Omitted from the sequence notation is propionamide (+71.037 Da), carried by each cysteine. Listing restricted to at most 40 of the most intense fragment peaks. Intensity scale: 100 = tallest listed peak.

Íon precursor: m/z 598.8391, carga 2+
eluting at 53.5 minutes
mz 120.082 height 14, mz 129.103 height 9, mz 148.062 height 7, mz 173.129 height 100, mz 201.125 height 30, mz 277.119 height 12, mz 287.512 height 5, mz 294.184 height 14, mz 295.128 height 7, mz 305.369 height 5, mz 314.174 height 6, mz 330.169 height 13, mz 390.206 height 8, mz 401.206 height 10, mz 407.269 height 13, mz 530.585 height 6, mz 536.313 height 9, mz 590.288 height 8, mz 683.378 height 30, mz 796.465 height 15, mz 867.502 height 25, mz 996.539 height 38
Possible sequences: {"SLEAIFELFK": 0.90}
Modifications: none | Monoisotopic mass: 1195.6489 Da | Cleavages seen: 7 of 9 | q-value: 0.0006 | Cleavage: one end was not made by the enzyme | Stretches of unproven order: S1-L2, F9-K10
Peak identities:
ion	m/z
imm F	120.082
y1-H2O	129.103
a2	173.129
b2	201.125
internal-FE	277.119
y2	294.184
internal-LEA	314.174
b3	330.169
internal-IFE	390.206
b4	401.206
y3	407.269
y4	536.313
y5	683.378
y6	796.465
y7	867.502
y8	996.539

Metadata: The sample was sourced from Desulfofundulus sp. TPOSR. Recorded for this sample: strain: TPOSR (DSM 110707); genome: GCF_011393055.1; material: cells; treatment: lactate (20 mM) as electron donor; time: mid-exponential phase. Enzyme used for proteolysis: trypsin. Run on Orbitrap Exploris 480, fragmented with HCD.